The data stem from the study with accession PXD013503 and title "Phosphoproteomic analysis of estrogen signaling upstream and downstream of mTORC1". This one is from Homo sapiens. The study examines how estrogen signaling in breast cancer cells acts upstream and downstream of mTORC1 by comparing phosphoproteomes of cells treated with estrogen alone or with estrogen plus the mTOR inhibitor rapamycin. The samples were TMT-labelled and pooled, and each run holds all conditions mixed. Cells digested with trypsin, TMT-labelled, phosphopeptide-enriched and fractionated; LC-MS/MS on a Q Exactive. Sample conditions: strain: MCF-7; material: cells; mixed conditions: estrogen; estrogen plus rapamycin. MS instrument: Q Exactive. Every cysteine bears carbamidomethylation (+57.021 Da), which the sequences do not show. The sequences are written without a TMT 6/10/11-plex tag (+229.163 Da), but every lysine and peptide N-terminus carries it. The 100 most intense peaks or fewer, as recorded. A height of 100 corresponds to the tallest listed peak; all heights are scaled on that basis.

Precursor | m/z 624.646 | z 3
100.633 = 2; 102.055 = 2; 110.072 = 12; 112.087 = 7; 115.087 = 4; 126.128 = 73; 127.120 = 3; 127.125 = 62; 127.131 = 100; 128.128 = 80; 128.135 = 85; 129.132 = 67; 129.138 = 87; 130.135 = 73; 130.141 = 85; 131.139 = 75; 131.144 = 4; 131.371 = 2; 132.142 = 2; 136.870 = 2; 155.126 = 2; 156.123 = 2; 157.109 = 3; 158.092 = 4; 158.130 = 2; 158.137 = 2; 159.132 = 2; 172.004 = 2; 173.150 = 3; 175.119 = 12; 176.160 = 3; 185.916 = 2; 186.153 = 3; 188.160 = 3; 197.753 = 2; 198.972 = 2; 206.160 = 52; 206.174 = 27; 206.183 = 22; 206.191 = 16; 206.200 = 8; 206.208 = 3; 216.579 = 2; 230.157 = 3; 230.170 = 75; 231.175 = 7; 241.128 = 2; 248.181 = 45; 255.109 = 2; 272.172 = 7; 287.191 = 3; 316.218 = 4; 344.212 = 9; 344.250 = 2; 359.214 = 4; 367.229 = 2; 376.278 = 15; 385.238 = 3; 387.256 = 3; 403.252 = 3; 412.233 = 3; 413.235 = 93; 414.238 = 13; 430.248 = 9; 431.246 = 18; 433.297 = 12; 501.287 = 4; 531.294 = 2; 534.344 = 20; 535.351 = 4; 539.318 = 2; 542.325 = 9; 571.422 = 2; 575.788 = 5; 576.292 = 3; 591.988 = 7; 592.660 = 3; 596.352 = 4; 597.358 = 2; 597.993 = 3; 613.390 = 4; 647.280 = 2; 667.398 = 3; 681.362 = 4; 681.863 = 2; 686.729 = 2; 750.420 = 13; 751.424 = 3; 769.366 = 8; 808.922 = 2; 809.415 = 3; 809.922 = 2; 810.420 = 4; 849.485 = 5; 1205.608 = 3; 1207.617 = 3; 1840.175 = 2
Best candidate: GGS[Phospho]PGSDRVSETGK
Confidence in the match: 95%
Modifications: phosphorylation on S3
Chemical formula: C68[13C]8H129N20[15N]2O30P
Calculated mass: 1870.9192 Da
Intensity explained: 75%
Bonds covered: 8 of 13
Neutral mass: 1870.916 Da
Order taken from the database: P4-R8, S10-E11
Peak labels:
* 102.06 = immonium E
* 112.09 = immonium R-NH3
* 126.13 = reporter
* 127.12 = reporter
* 127.13 = reporter
* 127.13 = reporter
* 128.13 = reporter
* 128.14 = reporter
* 129.13 = reporter
* 129.14 = reporter
* 130.14 = reporter
* 130.14 = reporter
* 131.14 = reporter
* 131.14 = reporter
* 132.14 = reporter isotope
* 230.17 = cleaved tag
* 231.18 = cleaved tag isotope
* 287.19 = b1
* 316.22 = a2
* 344.21 = b2
* 376.28 = y1
* 413.24 = b3-H3PO4
* 414.24 = b3-H3PO4 isotope
* 433.30 = y2
* 534.34 = y3
* 535.35 = y3 isotope
* 591.99 = precursor-H3PO4^3+
* 647.28 = b5-H2O
* 681.36 = y11^2+
* 681.86 = y11^2+ isotope
* 750.42 = y5
* 751.42 = y5 isotope
* 769.37 = b7-H3PO4
* 849.49 = y6